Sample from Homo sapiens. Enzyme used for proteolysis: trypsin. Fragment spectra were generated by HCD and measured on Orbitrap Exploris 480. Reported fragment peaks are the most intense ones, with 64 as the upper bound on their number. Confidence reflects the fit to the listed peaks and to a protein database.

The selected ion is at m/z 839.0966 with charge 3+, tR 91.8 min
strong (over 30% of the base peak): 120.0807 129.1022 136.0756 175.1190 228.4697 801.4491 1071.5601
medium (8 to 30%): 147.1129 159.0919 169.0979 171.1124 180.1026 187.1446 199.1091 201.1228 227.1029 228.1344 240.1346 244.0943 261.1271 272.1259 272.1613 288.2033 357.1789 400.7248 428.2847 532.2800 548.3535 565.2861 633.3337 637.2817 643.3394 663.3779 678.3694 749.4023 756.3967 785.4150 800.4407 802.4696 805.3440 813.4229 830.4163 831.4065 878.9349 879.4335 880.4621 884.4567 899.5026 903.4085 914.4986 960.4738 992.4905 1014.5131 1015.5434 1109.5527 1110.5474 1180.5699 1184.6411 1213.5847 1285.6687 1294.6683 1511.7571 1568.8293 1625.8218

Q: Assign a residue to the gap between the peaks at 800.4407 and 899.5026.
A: Subtraction gives 99.0619, which matches the residue mass of valine (V) (99.0684).

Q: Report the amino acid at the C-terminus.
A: It is arginine (R).

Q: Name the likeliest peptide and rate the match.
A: TGILM[Oxidation]LNMGGPETLGDVHDFLLR
How sure: confident

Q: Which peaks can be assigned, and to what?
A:
1071.56	y9
120.08	imm(F)
175.12	y1
272.16	b3
813.42	y15 2+
800.44	y6
548.35	y4
1184.64	y10
899.50	y7
663.38	y5
1285.67	y11
879.43	y16 2+ isotope
1625.82	y15
643.34	y11 2+
756.40	y13 2+
532.28	b5
272.13	int. GDV
400.72	y6 2+
288.20	y2
1568.83	y14
878.93	y16 2+
1511.76	y13
992.49	y18 2+

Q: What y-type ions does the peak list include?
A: y1, y2, y4, y5, y6, y7, y9, y10, y11, y13, y14, y15, y16 and y18.

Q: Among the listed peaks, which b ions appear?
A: b3 and b5.